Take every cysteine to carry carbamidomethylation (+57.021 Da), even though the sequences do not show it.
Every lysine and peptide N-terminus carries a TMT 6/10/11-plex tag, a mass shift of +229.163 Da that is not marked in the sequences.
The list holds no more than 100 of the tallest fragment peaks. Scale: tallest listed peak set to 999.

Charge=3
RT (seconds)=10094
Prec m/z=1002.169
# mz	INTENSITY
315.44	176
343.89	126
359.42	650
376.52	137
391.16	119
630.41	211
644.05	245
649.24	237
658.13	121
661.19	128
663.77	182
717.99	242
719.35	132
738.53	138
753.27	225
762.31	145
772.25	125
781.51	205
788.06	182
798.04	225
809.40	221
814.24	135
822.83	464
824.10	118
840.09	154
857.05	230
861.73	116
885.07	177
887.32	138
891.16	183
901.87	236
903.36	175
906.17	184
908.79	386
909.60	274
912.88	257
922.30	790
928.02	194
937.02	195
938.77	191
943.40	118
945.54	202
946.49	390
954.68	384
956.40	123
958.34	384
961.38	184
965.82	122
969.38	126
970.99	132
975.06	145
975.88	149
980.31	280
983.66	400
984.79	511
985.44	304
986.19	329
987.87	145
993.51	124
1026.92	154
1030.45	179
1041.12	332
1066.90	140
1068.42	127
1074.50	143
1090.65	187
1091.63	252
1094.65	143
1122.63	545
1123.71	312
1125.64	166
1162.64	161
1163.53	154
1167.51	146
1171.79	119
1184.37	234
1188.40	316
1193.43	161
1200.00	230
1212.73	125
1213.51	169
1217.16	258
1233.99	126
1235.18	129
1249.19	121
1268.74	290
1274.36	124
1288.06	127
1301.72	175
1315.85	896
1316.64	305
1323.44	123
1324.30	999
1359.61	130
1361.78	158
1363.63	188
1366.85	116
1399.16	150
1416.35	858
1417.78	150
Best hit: GFGYVSFQTVEQAQAAMQAMN(deam)GVAIR
Conf.: speculative, 30%
Measured neutral mass: 3003.485 Da
Fragment annotation: 1315.85 [b10], 922.30 [b15^2], 359.42 [y3], 1122.63 [b19^2], 822.83 [b13^2], 1188.40 [b20^2], 1091.63 [y10], 630.41 [y6], 945.54 [y18^2], 1162.64 [y11], 1361.78 [y13], 1359.61 [b24^2 or y25^2], 1274.36 [b22^2]

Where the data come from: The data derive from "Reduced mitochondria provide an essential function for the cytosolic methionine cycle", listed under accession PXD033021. Sample organism: Paratrimastix pyriformis. Cleaved with trypsin. MS2 spectra: CID, acquired on Orbitrap Fusion. Fragments were measured at unit resolution, so match them within 0.5 m/z.